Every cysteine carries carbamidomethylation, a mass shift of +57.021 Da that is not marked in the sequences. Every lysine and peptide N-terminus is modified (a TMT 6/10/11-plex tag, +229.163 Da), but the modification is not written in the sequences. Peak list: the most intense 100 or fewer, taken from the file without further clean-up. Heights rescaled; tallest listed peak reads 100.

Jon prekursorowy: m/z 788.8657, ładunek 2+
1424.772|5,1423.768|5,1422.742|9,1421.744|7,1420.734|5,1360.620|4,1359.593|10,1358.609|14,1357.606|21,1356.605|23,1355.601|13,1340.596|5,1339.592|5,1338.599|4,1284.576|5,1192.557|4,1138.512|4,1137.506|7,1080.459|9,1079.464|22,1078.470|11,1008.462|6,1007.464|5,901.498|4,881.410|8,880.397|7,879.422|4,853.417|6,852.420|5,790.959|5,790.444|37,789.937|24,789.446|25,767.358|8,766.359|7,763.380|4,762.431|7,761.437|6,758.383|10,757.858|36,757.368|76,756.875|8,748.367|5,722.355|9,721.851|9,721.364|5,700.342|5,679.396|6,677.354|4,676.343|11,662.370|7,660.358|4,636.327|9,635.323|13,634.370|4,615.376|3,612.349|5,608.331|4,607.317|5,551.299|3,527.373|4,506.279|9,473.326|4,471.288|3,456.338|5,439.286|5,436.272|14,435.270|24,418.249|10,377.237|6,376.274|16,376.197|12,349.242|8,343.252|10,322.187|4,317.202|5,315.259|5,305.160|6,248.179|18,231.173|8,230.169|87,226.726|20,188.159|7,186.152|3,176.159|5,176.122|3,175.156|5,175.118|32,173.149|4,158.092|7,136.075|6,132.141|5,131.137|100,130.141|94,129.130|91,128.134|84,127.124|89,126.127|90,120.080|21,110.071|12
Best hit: FEEMNM(+15.99)DLFR
P(correct): 0.98
Alternatives: none
PTMs: oxidation on M6
Molecular formula: C66[13C]4H106N15[15N]O21S2
Order not shown by the fragments: M6-D7
Annotation: 175.12 = y(1)+ +R, 322.19 = y(2)+ +F, 435.27 = y(3)+ +L, 377.24 = b(1)+ +F, 506.28 = b(2)+ +E, 635.32 = b(3)+ +E, 766.36 = b(4)+ +M, 880.40 = b(5)+ +N, 158.09 = y(1)-NH3+, 305.16 = y(2)-NH3+, 418.25 = y(3)-NH3+, 1007.46 = y(8)-CH4SO+, 1078.47 = b(7)-CH4SO+, 1338.60 = b(9)-CH4SO+, 349.24 = a(1)+, 607.32 = a(3)+, 852.42 = a(5)+, 756.88 = prec-CH4SO++, 120.08 = F immonium, 230.17 = whole tag, 126.13 = reporter, 127.12 = reporter, 128.13 = reporter, 129.13 = reporter, 130.14 = reporter, 131.14 = reporter, 132.14 = reporter isotope, 176.12 = y(1)+ isotope, 231.17 = whole tag isotope, 436.27 = y(3)+ isotope, 636.33 = b(3)+ isotope, 881.41 = b(5)+ isotope, 1339.59 = b(9)-CH4SO+ isotope, 1340.60 = b(9)-CH4SO+ 2nd isotope

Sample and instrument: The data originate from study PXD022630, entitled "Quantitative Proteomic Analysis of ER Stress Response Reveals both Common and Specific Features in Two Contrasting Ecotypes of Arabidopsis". Organism of origin: Arabidopsis thaliana. Sample conditions: material: whole seedlings. The protein sample was treated with trypsin for digestion. Measured on Q Exactive (HCD).